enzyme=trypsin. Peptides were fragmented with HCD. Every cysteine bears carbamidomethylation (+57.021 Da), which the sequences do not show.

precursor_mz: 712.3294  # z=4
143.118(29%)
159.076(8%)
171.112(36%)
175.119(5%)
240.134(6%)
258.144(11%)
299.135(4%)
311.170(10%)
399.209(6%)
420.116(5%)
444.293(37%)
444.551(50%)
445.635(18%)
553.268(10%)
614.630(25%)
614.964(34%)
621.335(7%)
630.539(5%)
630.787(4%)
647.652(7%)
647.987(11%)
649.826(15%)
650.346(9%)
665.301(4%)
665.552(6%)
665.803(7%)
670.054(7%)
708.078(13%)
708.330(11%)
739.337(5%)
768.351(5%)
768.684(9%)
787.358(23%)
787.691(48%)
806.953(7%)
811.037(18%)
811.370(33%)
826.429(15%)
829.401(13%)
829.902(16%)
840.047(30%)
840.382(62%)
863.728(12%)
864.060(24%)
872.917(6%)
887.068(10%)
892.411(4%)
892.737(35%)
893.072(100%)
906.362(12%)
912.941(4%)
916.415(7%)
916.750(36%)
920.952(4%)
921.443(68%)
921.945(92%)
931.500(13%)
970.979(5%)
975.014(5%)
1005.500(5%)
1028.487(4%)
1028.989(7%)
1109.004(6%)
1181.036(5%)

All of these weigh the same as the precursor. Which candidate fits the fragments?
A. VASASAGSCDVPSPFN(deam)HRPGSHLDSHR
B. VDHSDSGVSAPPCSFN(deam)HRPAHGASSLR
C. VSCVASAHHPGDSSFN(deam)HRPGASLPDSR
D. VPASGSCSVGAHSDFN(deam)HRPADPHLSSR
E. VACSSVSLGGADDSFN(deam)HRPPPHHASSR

A. Counting the matched b and y ions gives 22 for A, 2 for B, 2 for C, 2 for D and 4 for E.

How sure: almost certain
Marked peaks: 175.12 is y1 +R; 399.21 is y3 +SH; 649.83 is y11++; 829.40 is y14++ +PFN(deam); 553.27 is y14+++; 872.92 is y15++ +S; 921.44 is y16++ +P; 614.63 is y16+++; 970.98 is y17++ +V; 647.65 is y17+++; 1028.49 is y18++ +D; 739.34 is y19+++ +C; 768.35 is y20+++ +S; 787.36 is y21+++ +G; 811.04 is y22+++ +A; 840.05 is y23+++ +S; 863.73 is y24+++ +A; 892.74 is y25+++ +S; 916.42 is y26+++ +A; 171.11 is b2 +VA; 258.14 is b3 +S; 906.36 is b10; 240.13 is b3-H2O; 311.17 is b4-H2O; 143.12 is a2; 708.08 is precursor-NH3++++; 420.12 is int. GSCD; 614.96 is y16+++ isotope; 647.99 is y17+++ isotope; 708.33 is precursor-NH3++++ isotope; 768.68 is y20+++ isotope; 787.69 is y21+++ isotope; 811.37 is y22+++ isotope; 829.90 is y14++ isotope; 840.38 is y23+++ isotope; 864.06 is y24+++ isotope; 893.07 is y25+++ isotope; 921.95 is y16++ isotope; 1028.99 is y18++ isotope